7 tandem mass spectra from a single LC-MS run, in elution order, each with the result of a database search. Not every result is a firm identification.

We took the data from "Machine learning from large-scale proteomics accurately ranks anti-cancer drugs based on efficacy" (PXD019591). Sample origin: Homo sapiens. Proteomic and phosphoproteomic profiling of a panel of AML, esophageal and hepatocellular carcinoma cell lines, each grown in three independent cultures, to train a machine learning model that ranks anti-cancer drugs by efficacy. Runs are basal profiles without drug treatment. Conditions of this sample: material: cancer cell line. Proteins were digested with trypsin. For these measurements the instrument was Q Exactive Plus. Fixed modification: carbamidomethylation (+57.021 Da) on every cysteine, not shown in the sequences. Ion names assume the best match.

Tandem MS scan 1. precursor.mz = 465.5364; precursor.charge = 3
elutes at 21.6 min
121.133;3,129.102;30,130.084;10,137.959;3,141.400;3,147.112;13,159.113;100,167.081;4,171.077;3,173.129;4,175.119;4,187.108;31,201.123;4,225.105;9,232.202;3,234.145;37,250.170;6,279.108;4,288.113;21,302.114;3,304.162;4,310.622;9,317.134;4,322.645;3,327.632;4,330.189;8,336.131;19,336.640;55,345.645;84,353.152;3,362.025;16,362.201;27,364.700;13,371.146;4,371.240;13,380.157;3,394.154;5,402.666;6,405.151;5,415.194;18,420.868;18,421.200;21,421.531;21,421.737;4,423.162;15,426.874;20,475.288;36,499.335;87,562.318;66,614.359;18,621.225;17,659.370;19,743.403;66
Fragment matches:
  147.112 y1
  234.145 y2
  362.201 y3
  475.288 y4
  562.318 y5
  659.370 y6
  330.189 y6 2+
  353.152 b3
  129.102 y1-H2O
  130.084 y1-NH3
  364.700 y7-H3PO4 2+
  336.131 b3-NH3
  423.162 b4-NH3
Proposed peptide: QSHSES[Phospho]PSLQSK
Estimated probability: 0.98
PTMs: phosphorylation on S6
Theoretical neutral mass: 1393.5875 Da
Cleavages seen: 7 of 11
Stretches of unproven order: Q1-H3, S4-S6

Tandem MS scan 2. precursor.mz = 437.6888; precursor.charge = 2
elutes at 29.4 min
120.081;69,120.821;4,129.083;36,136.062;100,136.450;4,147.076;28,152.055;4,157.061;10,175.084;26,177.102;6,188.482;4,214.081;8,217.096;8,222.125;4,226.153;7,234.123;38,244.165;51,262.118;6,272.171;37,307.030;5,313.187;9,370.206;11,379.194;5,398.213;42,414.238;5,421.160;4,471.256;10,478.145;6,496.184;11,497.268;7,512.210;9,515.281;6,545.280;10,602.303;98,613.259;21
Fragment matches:
  244.165 y2
  512.210 y4
  613.259 y5
  262.118 b2
  226.153 y2-H2O
  313.187 y3-H3PO4
  414.238 y4-H3PO4
  515.281 y5-H3PO4
  234.123 a2
  120.081 Imm-F
Proposed peptide: NFTTS[Phospho]PK
Estimated probability: 0.90
Runners-up: NFTT[Phospho]SPK 0.05
Localization is not certain.
PTMs: phosphorylation on S5
Theoretical neutral mass: 873.3633 Da
Cleavages seen: 3 of 6
Stretches of unproven order: N1-F2, T4-S5, P6-K7

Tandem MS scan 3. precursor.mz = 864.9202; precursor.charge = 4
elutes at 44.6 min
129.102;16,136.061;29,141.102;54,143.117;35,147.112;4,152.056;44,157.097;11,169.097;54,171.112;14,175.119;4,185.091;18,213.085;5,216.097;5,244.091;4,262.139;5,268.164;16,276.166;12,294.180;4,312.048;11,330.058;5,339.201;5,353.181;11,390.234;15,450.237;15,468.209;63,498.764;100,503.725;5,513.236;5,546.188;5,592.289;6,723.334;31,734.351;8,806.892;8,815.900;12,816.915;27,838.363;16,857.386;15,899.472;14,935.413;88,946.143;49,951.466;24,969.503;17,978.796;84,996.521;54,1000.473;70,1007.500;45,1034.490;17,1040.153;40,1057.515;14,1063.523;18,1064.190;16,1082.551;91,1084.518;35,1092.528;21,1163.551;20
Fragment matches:
  147.112 y1
  262.139 y2
  390.234 y3
  592.289 y5
  723.334 y6
  838.363 y7
  935.413 y8
  468.209 y8 2+
  503.725 y9 2+
  969.503 y19 2+
  1082.551 y21 2+
  1040.153 y30 3+
  171.112 b2
  268.164 b3
  339.201 b4
  129.102 y1-H2O
  143.117 a2
  353.181 internal-PGPT
  546.188 internal-PDMSD
Proposed peptide: AVPAPS[Phospho]PGPTHNSPELGRPPAAGVLAPDMSDKDK
Estimated probability: 0.45
Runners-up: AVPAPSPGPTHNS[Phospho]PELGRPPAAGVLAPDMSDKDK 0.40; AVPAPSPGPT[Phospho]HNSPELGRPPAAGVLAPDMSDKDK 0.05
Localization is not certain.

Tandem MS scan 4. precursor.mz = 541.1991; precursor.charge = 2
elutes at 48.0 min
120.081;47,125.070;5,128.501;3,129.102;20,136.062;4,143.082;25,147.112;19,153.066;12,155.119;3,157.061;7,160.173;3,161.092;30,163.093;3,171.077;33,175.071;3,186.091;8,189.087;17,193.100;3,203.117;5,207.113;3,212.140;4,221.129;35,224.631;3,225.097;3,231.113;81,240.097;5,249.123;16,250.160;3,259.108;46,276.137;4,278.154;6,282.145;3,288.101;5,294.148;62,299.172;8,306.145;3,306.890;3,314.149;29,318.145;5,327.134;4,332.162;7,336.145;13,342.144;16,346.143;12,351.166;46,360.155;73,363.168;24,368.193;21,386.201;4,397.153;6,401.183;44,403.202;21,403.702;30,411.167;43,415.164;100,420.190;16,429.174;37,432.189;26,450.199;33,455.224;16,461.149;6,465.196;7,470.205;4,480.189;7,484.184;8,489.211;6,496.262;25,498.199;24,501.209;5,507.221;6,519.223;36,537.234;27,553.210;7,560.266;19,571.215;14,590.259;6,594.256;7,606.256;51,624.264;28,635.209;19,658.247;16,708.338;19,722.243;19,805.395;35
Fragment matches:
  147.112 y1
  294.148 y2
  461.149 y3
  635.209 y5
  722.243 y6
  259.108 b2
  360.155 b3
  129.102 y1-H2O
  276.137 y2-H2O
  363.168 y3-H3PO4
  450.199 y4-H3PO4
  484.184 y4-CH4SO
  537.234 y5-H3PO4
  571.215 y5-CH4SO
  624.264 y6-H3PO4
  658.247 y6-CH4SO
  342.144 b3-H2O
  429.174 b4-H2O
  231.113 a2
  332.162 a3
  120.081 Imm-F
Proposed peptide: [Gln->pyro-Glu]-QFTSSSS[Phospho]M[Oxidation]K
Estimated probability: 0.99
PTMs: cyclisation to pyroglutamate on the N-terminus, phosphorylation on S7 and oxidation on M8
Theoretical neutral mass: 1080.3835 Da
Cleavages seen: 6 of 8
Stretches of unproven order: Q1-F2

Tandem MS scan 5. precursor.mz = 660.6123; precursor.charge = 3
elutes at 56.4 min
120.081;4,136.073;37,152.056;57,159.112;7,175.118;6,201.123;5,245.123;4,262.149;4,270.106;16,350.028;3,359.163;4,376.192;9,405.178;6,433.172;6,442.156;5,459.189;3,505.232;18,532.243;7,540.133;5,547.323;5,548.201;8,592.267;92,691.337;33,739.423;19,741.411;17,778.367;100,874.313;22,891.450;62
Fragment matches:
  175.118 y1
  262.149 y2
  376.192 y3
  505.232 y4
  592.267 y5
  691.337 y6
  778.367 y7
  891.450 y8
  245.123 y2-NH3
  359.163 y3-NH3
  540.133 b5-H2O
  201.123 internal-LS
  270.106 internal-PGD
  433.172 internal-PGDY
  136.073 Imm-Y
Proposed peptide: DSSTS[Phospho]PGDYVLSVSENSR
Estimated probability: 0.45
Runners-up: DS[Phospho]STSPGDYVLSVSENSR 0.20; DSS[Phospho]TSPGDYVLSVSENSR 0.15; DSST[Phospho]SPGDYVLSVSENSR 0.05
Localization is not certain.

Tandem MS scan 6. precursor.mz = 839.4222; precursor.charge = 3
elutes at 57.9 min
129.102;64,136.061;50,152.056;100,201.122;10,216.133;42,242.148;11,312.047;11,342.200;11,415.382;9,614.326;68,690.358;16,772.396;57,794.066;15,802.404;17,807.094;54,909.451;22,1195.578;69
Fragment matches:
  614.326 y6
  772.396 y8
  909.451 y9
  1195.578 y13
  690.358 y15 2+
  216.133 b2
  802.404 y17-NH3 2+
  242.148 internal-LQ
Proposed peptide: SKSEAS[Phospho]LLQLLAGAGTHGTPSAPSR
Estimated probability: 0.45
Runners-up: SKS[Phospho]EASLLQLLAGAGTHGTPSAPSR 0.40
Localization is not certain.

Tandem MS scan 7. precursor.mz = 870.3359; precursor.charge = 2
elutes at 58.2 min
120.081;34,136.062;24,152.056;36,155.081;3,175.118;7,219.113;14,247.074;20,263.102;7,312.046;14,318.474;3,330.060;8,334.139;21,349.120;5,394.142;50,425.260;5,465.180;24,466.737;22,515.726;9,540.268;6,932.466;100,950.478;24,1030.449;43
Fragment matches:
  175.118 y1
  425.260 y3
  247.074 b2
  394.142 b3
  465.180 b4
  1030.449 y9-H3PO4
  515.726 y9-H3PO4 2+
  155.081 internal-PG
  219.113 internal-FA
  263.102 internal-DF
  334.139 internal-DFA
  120.081 Imm-F
Proposed peptide: MDFAFPGS[Phospho]TNS[Phospho]LHR
Estimated probability: 0.45
Runners-up: MDFAFPGST[Phospho]NS[Phospho]LHR 0.25; MDFAFPGS[Phospho]T[Phospho]NSLHR 0.20
Localization is not certain.